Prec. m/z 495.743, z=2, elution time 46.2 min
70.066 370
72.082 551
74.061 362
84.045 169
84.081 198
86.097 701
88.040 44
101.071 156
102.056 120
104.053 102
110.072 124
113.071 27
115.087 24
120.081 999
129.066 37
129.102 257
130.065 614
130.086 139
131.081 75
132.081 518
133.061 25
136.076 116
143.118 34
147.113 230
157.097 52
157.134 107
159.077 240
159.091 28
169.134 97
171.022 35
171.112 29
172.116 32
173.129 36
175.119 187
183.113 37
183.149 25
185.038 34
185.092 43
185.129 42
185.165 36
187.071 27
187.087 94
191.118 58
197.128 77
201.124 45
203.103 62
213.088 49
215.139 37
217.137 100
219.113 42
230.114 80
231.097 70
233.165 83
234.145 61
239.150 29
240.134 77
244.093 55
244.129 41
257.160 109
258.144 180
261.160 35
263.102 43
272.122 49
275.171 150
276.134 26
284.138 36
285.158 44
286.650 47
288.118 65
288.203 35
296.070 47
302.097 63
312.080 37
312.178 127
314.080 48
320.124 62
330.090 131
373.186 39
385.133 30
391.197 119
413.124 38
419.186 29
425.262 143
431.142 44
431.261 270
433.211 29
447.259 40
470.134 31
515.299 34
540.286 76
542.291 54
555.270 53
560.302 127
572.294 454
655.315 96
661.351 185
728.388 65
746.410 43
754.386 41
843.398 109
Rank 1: FDGVPWNR
Estimated confidence: 0.98
Modifications: none; Explained intensity: 25%; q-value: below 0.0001; Taxon: Myxococcus xanthus
Assigned peaks: F immonium = 120.08, V immonium = 72.08, y4 = 572.29, P immonium = 70.07, y1 = 175.12, y6 = 728.39, b3 = 320.12, y4-NH3 = 555.27, int DGV = 272.12, y4++ = 286.65, D immonium = 88.04, b2 = 263.10, W immonium = 159.09

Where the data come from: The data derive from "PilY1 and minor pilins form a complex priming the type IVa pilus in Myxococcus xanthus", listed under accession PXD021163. The sample was sourced from Myxococcus xanthus DK 1622. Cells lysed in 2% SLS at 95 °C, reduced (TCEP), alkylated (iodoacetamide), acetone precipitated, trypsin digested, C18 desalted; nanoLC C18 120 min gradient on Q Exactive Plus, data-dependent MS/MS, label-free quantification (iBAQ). Sample details: strain: DK1622 derivative. Enzymatic digestion was performed using trypsin.